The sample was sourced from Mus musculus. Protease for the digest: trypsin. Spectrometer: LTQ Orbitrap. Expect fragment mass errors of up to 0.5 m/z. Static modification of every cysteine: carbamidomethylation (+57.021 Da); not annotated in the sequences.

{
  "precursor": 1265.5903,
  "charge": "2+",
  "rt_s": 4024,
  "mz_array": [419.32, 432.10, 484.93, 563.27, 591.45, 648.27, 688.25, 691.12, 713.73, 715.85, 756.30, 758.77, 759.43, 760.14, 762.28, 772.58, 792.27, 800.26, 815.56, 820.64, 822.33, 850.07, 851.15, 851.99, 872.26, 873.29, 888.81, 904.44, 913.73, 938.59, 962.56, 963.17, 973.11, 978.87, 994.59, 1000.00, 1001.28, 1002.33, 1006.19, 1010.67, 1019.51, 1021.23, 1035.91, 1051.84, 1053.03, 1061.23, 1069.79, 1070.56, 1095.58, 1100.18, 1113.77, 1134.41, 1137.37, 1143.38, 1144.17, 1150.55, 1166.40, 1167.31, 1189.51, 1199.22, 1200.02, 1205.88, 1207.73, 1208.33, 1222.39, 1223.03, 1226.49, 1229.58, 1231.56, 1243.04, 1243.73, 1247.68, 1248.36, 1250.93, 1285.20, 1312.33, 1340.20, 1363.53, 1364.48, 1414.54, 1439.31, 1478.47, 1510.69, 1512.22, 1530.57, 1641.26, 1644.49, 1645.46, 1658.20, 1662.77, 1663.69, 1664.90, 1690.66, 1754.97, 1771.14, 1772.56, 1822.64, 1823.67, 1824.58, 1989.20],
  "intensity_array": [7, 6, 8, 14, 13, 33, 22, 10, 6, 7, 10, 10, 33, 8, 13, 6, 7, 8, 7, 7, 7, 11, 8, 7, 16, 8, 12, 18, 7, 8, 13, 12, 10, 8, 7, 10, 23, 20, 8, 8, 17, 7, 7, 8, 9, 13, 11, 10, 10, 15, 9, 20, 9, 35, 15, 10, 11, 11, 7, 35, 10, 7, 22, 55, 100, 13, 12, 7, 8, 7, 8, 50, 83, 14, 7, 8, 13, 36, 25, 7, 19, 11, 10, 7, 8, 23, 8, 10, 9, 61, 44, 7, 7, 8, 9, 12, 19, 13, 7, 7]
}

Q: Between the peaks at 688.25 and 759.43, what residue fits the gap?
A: Observed 71.18, residue mass 71.04, matched to alanine (A).

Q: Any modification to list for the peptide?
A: The answer is yes: a heavy SILAC label on K11 and a heavy SILAC label on K22.

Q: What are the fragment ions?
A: 688.25 y6 | 691.12 b6-NH3 | 759.43 y7 | 850.07 b7-H2O | 872.26 y8 | 873.29 y8 13C | 962.56 y17^2+ | 1001.28 y9 | 1019.51 y18^2+ | 1069.79 y19^2+ | 1100.18 y10 | 1143.38 y20^2+ | 1167.31 b10 | 1189.51 b21^2+ | 1208.33 y21^2+ | 1229.58 y11 | 1363.53 y12 | 1364.48 y12 13C | 1478.47 y13 | 1662.77 y15 | 1663.69 y15 13C | 1822.64 y16 | 1823.67 y16 13C

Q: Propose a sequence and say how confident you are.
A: DEFTNTCPSDK(+6)EVEIAYSDVAK(+6) (99%)

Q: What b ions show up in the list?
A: b10 and b21.

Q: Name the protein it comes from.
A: Chloride intracellular channel protein 4 (Clic4, Q9QYB1), residues 228 to 249.

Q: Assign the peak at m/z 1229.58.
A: For m/z 1229.58, the assignment is y11: the last 11 residues (EVEIAYSDVAK), charge 1+.

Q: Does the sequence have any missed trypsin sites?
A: No site was missed.